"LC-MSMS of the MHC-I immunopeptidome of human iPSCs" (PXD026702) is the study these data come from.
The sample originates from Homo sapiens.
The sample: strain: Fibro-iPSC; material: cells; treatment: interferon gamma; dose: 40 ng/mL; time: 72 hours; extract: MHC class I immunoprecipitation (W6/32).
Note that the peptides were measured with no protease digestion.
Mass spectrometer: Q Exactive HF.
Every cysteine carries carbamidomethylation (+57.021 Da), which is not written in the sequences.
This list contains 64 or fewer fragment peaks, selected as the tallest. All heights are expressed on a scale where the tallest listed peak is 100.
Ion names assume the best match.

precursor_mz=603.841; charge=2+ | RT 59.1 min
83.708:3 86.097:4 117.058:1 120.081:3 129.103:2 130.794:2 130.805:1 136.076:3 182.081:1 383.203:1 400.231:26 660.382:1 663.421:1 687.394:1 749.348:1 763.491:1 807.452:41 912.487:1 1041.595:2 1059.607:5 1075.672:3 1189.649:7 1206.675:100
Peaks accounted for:
mz,ion
86.097,imm. L/I
120.081,imm. F
383.203,b3-NH3
400.231,b3
807.452,y6
1041.595,b8
1206.675,precursor
Match: RKDPRQIFF, 90%
Matched intensity: 84%
Backbone bonds with an ion: 2 of 8
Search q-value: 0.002
Protein match: Large ribosomal subunit protein uL15m (MRPL15, Q9P015)
Position in protein: 259-267
Precursor neutral mass: 1205.667 Da